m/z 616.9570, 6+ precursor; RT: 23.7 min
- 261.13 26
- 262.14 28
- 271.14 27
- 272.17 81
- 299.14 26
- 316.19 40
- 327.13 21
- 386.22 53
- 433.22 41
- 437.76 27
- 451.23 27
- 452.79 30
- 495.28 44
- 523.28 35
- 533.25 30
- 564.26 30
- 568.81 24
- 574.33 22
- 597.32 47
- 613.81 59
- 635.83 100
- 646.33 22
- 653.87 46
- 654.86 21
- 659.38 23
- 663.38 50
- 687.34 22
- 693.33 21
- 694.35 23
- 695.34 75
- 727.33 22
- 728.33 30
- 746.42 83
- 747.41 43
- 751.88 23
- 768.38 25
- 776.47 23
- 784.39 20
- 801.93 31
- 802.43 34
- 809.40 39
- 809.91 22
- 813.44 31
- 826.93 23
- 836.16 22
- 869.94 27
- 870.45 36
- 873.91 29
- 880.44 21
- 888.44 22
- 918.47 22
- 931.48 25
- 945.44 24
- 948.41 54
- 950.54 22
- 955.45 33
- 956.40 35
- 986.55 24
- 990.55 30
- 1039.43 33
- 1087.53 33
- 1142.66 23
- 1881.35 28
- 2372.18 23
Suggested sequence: NGVVM[+15.9949]RVEQNYDHQTYEDLYGNRGTFAHNPR, probability 90%
Mods: oxidation on M5; Elemental formula: C158H234N50O52S; Mass error: +1.6 ppm; Cleavages seen: 11 of 30; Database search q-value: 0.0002
Annotation:
* 272.17 = y2 +PR
* 386.22 = y3 +N
* 523.28 = y4 +H
* 262.14 = y4^2
* 613.81 = y11^2
* 695.34 = y12^2 +Y
* 751.88 = y13^2 +L
* 809.40 = y14^2 +D
* 873.91 = y15^2 +E
* 955.45 = y16^2 +Y
* 271.14 = b3 +NGV
* 451.23 = b8^2

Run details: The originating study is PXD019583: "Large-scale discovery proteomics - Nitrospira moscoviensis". The sample was prepared from Nitrospira moscoviensis. Conditions of this sample: strain: M-1; genome: NZ_CP011801.1; material: cells; medium: NOB mineral salts medium with nitrite; setting: membrane bioreactor, steady state; extract: membrane protein fraction (DDM solubilised). The digestion used trypsin. The instrument in this experiment was Q Exactive.